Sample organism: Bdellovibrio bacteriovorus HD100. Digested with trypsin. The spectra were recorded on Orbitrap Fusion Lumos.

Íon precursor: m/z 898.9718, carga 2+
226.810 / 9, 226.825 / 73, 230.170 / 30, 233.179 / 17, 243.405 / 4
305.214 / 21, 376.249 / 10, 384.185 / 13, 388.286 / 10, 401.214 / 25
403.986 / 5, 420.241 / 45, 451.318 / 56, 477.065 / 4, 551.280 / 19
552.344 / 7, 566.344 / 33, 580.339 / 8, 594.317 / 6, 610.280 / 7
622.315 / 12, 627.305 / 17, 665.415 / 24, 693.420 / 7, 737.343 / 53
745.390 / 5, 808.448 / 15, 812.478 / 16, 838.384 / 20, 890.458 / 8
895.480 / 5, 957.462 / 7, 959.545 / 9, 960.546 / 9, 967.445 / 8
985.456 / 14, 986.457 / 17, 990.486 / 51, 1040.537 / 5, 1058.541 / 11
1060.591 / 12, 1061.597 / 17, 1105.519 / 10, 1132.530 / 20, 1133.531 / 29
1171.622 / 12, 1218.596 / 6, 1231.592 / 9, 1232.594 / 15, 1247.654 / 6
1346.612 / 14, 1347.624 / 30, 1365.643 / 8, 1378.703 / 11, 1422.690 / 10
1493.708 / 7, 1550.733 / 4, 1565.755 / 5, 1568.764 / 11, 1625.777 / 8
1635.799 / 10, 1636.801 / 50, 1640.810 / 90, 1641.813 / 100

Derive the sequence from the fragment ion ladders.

The precursor ion at m/z 898.9718 carries charge 2+, so its neutral mass is 1795.929 Da.

y-ion ladder, read starting at the C-terminus, from H2O plus a proton (19.018):
y1 451.318: +432.300 = K(+304.21)
y2 566.344: +115.026 = D
y3 665.415: +99.071 = V
y4 812.478: +147.063 = F
y5 959.545: +147.067 = F
y6 1060.591: +101.046 = T
From: last y ion; to: whole peptide (MH+); difference: 736.35 = a gap that this step does not resolve

b-ion ladder, read starting at the N-terminus, from a single proton (1.007):
b1 420.241: +419.234 = D with the terminal +304.21
b2 551.280: +131.039 = M
b3 622.315: +71.035 = A
b4 737.343: +115.028 = D
b5 838.384: +101.041 = T
b6 985.456: +147.072 = F
b7 1132.530: +147.074 = F
b8 1231.592: +99.062 = V
b9 1346.612: +115.020 = D
The whole peptide (MH+ - H2O) lies 432.31 above the last b ion, matching K(+304.21)

Matched to [+304.2071]-DMADTFFVDK[+304.2071], 1795.931 Da calc.

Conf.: 99%
Assigned peaks: 305.214 tag ion; 420.241 b1; 451.318 y1; 551.280 b2; 566.344 y2; 594.317 a3; 622.315 b3; 665.415 y3; 737.343 b4; 812.478 y4; 838.384 b5; 890.458 precursor-NH3++; 957.462 a6; 959.545 y5; 960.546 y5 iso1; 967.445 b6-H2O; 985.456 b6; 986.457 b6 iso1; 1060.591 y6; 1132.530 b7; 1231.592 b8; 1346.612 b9